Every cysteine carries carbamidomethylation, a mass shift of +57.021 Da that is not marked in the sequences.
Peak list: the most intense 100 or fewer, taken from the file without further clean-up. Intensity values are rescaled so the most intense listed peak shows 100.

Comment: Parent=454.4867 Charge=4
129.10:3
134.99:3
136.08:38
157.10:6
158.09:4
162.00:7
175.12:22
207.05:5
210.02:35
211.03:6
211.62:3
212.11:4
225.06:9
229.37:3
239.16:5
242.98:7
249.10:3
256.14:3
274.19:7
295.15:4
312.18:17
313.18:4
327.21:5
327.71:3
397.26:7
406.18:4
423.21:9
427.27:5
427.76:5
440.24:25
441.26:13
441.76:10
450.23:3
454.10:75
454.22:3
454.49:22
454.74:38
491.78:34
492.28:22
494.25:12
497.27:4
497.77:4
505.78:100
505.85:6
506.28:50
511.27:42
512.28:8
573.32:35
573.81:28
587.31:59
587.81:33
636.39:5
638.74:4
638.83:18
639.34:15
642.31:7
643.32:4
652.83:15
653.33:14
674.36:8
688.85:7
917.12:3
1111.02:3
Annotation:
136.08  immonium Y
158.09  y1-NH3+
175.12  y1+
212.11  y3-NH3++
256.14  y4++
295.15  y2-NH3+
312.18  y2+
313.18  y2+ M+1
327.21  b5++
423.21  y3-NH3+
440.24  y3+
441.26  b7++
441.76  b7++ M+1
450.23  p-NH3++++
454.49  p++++
454.74  p++++ M+1
494.25  y4-NH3+
497.27  b8-NH3++
497.77  b8-NH3++ M+1
505.78  b8++
506.28  b8++ M+1
511.27  y4+
512.28  y4+ M+1
587.31  b9++
587.81  b9++ M+1
636.39  b5-NH3+
642.31  y5+
643.32  y5+ M+1
652.83  b10++
653.33  b10++ M+1
Candidates:
1. RVQLRPMEYMAQHR: confident
Mods: none; Formula: C77H127N27O20S2; Calculated mass: 1813.9192 Da; Explained intensity: 60%; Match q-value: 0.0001; Precursor neutral mass: 1813.918 Da

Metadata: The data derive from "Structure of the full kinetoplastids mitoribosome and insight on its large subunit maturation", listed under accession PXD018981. Species listed for the study: Leishmania tarentolae and Trypanosoma cruzi cruzi. Proteolysis: trypsin. The measurements were made on Q Exactive.